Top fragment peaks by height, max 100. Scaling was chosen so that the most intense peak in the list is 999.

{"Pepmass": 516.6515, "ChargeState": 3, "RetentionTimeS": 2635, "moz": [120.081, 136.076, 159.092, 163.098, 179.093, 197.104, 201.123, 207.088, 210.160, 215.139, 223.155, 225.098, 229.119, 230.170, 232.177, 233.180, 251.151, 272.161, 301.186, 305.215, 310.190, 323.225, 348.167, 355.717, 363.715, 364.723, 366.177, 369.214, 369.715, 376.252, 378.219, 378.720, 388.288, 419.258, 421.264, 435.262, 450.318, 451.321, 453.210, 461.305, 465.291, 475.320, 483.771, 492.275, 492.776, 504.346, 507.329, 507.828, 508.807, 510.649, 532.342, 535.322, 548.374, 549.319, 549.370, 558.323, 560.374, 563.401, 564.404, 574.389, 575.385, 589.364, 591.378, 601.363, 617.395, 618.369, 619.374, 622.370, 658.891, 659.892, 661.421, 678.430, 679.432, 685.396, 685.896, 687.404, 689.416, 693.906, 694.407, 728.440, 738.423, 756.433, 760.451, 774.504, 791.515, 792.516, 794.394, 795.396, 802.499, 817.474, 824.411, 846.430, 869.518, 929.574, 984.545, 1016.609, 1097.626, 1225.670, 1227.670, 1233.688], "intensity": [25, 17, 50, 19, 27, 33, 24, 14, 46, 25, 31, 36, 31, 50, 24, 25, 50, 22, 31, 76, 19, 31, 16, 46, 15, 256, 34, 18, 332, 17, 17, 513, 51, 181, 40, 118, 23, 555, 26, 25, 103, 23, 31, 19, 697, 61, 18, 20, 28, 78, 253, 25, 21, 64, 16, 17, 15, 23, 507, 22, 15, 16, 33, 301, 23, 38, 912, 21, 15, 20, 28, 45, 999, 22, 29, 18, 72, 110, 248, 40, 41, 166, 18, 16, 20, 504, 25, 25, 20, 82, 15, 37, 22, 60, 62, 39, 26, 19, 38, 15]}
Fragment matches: 451.321 [y1 +K[+304.2071]], 564.404 [y2 +L], 679.432 [y3 +D], 792.516 [y4 +L], 929.574 [y5 +H], 465.291 [y5++], 1016.609 [y6 +S], 508.807 [y6++], 419.258 [b1 +[+304.2071]-N], 532.342 [b2 +I], 619.374 [b3 +S], 756.433 [b4 +H], 378.720 [b4++], 869.518 [b5 +L], 435.262 [b5++], 984.545 [b6 +D], 492.776 [b6++], 1097.626 [b7 +L], 549.319 [b7++], 661.421 [y3-H2O], 774.504 [y4-H2O], 601.363 [b3-H2O], 738.423 [b4-H2O], 369.715 [b4-H2O++], 483.771 [b6-H2O++], 504.346 [a2], 591.378 [a3], 728.440 [a4], 510.649 [precursor-H2O+++], 197.104 [internal-SH-CO], 201.123 [internal-IS], 207.088 [internal-SH-H2O], 223.155 [internal-HL-CO], 225.098 [internal-SH], 229.119 [internal-LD], 251.151 [internal-HL], 366.177 [internal-HLD], 453.210 [internal-SHLD], 305.215 [tag ion]
Putative peptide: [+304.2071]-NISHLDLK[+304.2071] 0.99
Modifications: a TMTpro tag on the N-terminus and a TMTpro tag on K8 | Calculated monoisotopic mass: 1546.9328 Da | Precursor mass error: -0.1 ppm | Intensity explained: 77% | Backbone bonds with an ion: 7 of 7 | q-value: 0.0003 | Protein match: Serine/threonine-protein kinase ULK3 (Ulk3, Q3U3Q1) | Residues: 132-139 | Residues the ladder does not order: none

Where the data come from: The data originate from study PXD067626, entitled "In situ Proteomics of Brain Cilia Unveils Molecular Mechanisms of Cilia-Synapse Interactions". Organism of origin: Mus musculus. Conditions of this sample: extract: streptavidin-enriched biotinylated proteins; fraction: fraction 7. Proteolysis: trypsin. Fragmentation | HCD.